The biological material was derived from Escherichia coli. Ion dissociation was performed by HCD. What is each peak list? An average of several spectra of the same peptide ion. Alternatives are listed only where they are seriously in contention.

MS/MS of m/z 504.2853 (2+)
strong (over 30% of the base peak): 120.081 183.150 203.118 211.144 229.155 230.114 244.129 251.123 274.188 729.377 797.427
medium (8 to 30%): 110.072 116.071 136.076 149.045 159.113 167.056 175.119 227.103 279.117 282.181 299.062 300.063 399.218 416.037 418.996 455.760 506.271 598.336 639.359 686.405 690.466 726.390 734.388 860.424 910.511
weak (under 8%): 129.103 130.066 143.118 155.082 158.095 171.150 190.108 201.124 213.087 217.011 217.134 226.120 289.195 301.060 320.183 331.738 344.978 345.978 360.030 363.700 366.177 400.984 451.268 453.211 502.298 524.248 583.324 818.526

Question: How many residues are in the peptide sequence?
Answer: 9 residues in total.

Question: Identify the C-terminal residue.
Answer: Arginine, written R.

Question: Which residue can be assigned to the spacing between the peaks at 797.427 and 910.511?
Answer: The gap amounts to 113.084; the matching residue is leucine or isoleucine (L/I) at residue mass 113.084.

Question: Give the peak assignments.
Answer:
y1+ +R 175.119
y2+ +V 274.188
y4+ +LD 502.298
y5+ +H 639.359
y5++ 320.183
y6+ +S 726.390
y6++ 363.700
y7+ +A 797.427
y7++ 399.218
y8+ +L 910.511
y8++ 455.760
b2+ +PL 211.144
b3+ +A 282.181
b5+ +SH 506.271
b7+ +LD 734.388
y1-NH3+ 158.095
a2+ 183.150
int HLD 366.177
int SHLD 453.211
imm H 110.072

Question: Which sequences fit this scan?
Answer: PLASHLDVR
Certainty: high, 99%
Runners-up: none found

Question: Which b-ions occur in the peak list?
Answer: b2, b3, b5 and b7.

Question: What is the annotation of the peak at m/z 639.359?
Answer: Ion: y5+. m/z: 639.359. Corresponds to the last 5 residues (HLDVR), charge 1+.